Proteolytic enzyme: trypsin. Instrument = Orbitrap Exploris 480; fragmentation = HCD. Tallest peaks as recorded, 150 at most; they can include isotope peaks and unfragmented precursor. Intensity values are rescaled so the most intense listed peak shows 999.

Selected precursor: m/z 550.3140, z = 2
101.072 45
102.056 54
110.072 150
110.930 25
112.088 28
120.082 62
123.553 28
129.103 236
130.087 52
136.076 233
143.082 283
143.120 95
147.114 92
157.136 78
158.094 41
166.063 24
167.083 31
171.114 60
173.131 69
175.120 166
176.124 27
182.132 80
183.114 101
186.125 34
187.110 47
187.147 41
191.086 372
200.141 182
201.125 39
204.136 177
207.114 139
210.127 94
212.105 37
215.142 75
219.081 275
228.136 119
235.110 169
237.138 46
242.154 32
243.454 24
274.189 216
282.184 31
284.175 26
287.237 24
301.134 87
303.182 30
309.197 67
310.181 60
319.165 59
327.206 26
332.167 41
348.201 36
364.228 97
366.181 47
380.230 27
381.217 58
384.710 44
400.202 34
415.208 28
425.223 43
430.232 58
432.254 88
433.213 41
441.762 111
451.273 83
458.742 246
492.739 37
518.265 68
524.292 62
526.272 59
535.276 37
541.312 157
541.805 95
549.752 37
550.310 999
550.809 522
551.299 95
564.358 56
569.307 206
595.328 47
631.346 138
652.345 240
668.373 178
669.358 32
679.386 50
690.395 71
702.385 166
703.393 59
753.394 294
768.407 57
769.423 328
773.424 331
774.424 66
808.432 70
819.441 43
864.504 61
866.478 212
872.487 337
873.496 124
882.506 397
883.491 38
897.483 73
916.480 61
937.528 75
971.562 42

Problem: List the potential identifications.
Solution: QVVAAIEDVR
Estimated confidence: 0.99

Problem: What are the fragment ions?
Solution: y1 = 175.12; y2 = 274.19; y4 = 518.27; y5 = 631.35; y6 = 702.39; y7 = 773.42; y8 = 872.49; y9 = 971.56; b2 = 228.14; b3 = 327.21; y1-17 = 158.09; b2-18 = 210.13; b3-18 = 309.20; b3-17 = 310.18; b4-18 = 380.23; b4-17 = 381.22; b5-18 = 451.27; b6-18 = 564.36; b8-18 = 808.43; a1 = 101.07; a2 = 200.14; parent-18(2+) = 541.31; parent-17(2+) = 541.81; parent(2+) = 550.31; internal VAA = 242.15; imm E = 102.06; imm R-17 = 112.09; y1 iso1 = 176.12; parent(2+) iso1 = 550.81; y6 iso1 = 703.39; y7 iso1 = 774.42; y8 iso1 = 873.50
Another precursor seems to contribute: SMLTVHIDGK [z=2] - y1 = 147.11; y2 = 204.14; b2 = 219.08; y3 = 319.17; b3 = 332.17; b4 = 433.21; y5 = 569.31; y7 = 769.42; y8 = 882.51